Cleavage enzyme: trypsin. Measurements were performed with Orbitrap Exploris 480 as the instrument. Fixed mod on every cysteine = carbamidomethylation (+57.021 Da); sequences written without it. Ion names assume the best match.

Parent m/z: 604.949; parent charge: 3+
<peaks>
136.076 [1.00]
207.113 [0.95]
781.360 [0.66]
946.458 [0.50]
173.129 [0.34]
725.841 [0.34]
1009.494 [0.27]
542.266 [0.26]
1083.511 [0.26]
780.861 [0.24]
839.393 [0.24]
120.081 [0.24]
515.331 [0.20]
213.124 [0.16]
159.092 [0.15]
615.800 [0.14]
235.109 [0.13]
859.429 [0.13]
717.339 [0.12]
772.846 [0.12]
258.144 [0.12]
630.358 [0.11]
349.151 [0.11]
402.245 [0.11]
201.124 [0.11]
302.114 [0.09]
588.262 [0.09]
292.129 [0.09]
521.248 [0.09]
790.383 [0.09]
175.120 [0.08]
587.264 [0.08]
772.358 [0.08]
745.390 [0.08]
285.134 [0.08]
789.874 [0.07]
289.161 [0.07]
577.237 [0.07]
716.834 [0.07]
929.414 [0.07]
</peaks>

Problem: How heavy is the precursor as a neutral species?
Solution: That works out to 1811.825 Da: (m/z − 1.00728) × 3.

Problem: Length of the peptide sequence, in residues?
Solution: Peptide length = 15 residues.

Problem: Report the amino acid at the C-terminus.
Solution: Arginine (R)

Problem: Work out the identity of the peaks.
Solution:
ion	m/z
y1	175.120
y2	289.161
y3	402.245
y4	515.331
y5	630.358
y6	745.390
y7	859.429
y8	946.458
y9	1083.511
y9++	542.266
y10++	615.800
y12++	725.841
y13++	789.874
b2	235.109
y12-H2O++	716.834
y12-NH3++	717.339
y13-H2O++	780.861
y13-NH3++	781.360
a2	207.113
FH internal	285.134
YQ internal	292.129
YQG internal	349.151
imm F	120.081
imm Y	136.076
y13++ isotope	790.383

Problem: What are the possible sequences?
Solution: AYQGYFHSNDDLLNR
Reliability: 0.99
Could also be: none

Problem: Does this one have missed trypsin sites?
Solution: The peptide contains none.

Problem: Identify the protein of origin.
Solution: DNA, SC009 (AO090009000471, Q2UU40, Aspergillus oryzae), residues 199 to 213.

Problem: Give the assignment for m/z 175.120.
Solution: For m/z 175.120, the assignment is y1: the last residue (R), charge 1+.